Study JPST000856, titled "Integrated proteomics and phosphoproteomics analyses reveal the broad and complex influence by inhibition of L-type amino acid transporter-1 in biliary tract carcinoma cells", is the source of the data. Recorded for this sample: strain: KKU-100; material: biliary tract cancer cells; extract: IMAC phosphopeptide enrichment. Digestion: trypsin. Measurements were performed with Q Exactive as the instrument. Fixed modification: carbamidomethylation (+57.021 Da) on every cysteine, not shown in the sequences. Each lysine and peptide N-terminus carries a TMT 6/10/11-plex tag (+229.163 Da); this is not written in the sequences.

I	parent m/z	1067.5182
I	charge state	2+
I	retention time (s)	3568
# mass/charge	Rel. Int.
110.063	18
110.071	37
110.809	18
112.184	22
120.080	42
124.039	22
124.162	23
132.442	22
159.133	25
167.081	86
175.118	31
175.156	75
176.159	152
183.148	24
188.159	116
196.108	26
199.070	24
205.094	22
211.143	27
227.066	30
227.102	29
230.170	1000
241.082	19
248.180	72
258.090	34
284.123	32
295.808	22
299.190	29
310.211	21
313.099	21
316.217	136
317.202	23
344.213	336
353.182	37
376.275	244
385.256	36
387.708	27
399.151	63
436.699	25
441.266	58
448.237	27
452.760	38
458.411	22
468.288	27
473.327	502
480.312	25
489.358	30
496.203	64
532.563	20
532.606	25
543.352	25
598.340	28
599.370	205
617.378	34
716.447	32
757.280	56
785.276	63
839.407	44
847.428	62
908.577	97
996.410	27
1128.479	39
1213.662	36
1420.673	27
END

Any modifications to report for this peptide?
The answer is yes: phosphorylation on S13.

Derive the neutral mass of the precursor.
2133.022 Da = 2 × (m/z − 1.00728).

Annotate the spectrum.
376.275: y1
473.327: y2
344.213: b1
441.266: b2
839.407: b6
1128.479: b8
599.370: y4-H3PO4
908.577: y7-H3PO4
316.217: a1
284.123: int PGE
310.211: int PLV
399.151: int PGED
496.203: int PPGED
230.170: tag ion

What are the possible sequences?
NPPGEDCEPLVGS(ph)PK
Assignment confidence: near certain, 99%

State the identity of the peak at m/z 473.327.
At m/z 473.327: y2, corresponding to the last 2 residues (PK), charge 1+.